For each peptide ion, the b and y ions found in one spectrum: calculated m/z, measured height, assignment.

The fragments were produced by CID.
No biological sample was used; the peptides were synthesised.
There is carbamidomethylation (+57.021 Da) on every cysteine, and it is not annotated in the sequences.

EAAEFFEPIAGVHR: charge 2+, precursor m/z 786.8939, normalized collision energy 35
272.124 Th, 1 = b3+
312.178 Th, 6 = y2+
375.224 Th, 1 = y7++
401.167 Th, 5 = b4+
411.246 Th, 3 = y3+
439.746 Th, 1 = y8++
468.268 Th, 12 = y4+
513.280 Th, 1 = y9++
539.305 Th, 13 = y5+
548.235 Th, 6 = b5+
586.814 Th, 8 = y10++
651.336 Th, 9 = y11++
652.389 Th, 3 = y6+
686.854 Th, 14 = y12++
695.304 Th, 10 = b6+
699.838 Th, 1 = b13++
722.373 Th, 5 = y13++
749.442 Th, 100 = y7+
824.346 Th, 14 = b7+
878.484 Th, 43 = y8+
921.399 Th, 1 = b8+
1025.553 Th, 49 = y9+
1034.483 Th, 3 = b9+
1105.520 Th, 4 = b10+
1162.542 Th, 1 = b11+
1172.621 Th, 24 = y10+
1261.610 Th, 5 = b12+
1301.664 Th, 2 = y11+
1372.701 Th, 1 = y12+
1398.669 Th, 4 = b13+

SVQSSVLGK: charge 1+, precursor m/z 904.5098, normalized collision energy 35
315.166 Th, 28 = b3+
317.218 Th, 62 = y3+
402.198 Th, 22 = b4+
416.287 Th, 50 = y4+
489.230 Th, 19 = b5+
503.319 Th, 43 = y5+
588.299 Th, 41 = b6+
590.351 Th, 93 = y6+
701.383 Th, 100 = b7+
718.409 Th, 61 = y7+
758.404 Th, 18 = b8+
817.478 Th, 6 = y8+

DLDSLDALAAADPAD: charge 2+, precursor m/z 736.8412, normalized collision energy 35
205.082 Th, 1 = y2+
229.118 Th, 1 = b2+
302.135 Th, 30 = y3+
344.145 Th, 5 = b3+
417.162 Th, 60 = y4+
431.177 Th, 5 = b4+
488.199 Th, 22 = y5+
544.261 Th, 13 = b5+
559.236 Th, 81 = y6+
630.273 Th, 66 = y7+
659.288 Th, 11 = b6+
730.325 Th, 1 = b7+
743.357 Th, 6 = y8+
814.394 Th, 9 = y9+
843.409 Th, 58 = b8+
914.447 Th, 98 = b9+
929.421 Th, 21 = y10+
985.484 Th, 36 = b10+
1042.505 Th, 5 = y11+
1056.521 Th, 100 = b11+
1129.537 Th, 4 = y12+
1171.548 Th, 16 = b12+
1268.600 Th, 2 = b13+
1339.638 Th, 2 = b14+
1357.648 Th, 1 = y14+